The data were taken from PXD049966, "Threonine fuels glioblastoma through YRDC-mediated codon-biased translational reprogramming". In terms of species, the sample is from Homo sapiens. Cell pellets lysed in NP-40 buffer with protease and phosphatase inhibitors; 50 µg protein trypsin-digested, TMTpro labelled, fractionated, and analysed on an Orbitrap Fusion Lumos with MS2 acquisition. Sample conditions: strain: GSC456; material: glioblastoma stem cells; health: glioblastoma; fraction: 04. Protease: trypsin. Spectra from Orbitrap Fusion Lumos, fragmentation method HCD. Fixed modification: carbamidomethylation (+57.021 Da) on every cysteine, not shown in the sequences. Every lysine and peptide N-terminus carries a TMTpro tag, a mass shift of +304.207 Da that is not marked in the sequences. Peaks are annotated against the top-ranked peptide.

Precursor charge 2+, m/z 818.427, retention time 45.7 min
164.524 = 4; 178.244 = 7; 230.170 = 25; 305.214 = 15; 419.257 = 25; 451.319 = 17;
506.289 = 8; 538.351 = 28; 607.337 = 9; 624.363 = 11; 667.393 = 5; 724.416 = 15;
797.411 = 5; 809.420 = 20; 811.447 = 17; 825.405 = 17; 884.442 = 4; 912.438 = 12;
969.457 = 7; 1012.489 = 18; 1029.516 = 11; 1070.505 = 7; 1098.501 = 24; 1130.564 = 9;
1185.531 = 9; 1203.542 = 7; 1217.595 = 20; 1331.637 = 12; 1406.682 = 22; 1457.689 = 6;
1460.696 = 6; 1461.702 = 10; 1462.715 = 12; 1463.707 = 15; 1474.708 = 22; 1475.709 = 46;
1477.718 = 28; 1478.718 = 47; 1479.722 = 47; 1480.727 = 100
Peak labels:
mz,ion
451.319,y1 +K
538.351,y2 +S
667.393,y3 +E
724.416,y4 +G
811.447,y5 +S
1029.516,y6 +W(diox)
1130.564,y7 +T
1217.595,y8 +S
419.257,b1 +N
506.289,b2 +S
607.337,b3 +T
825.405,b4 +W(diox)
912.438,b5 +S
969.457,b6 +G
1098.501,b7 +E
1185.531,b8 +S
1012.489,y6-NH3
797.411,a4
884.442,a5
1070.505,a7
809.420,precursor-H2O²⁺
305.214,tag ion
Match: NSTW(diox)SGESK
Posterior probability: 0.90
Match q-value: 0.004 | Source protein: Nucleolin (NCL, P19338) | Order not shown by the fragments: none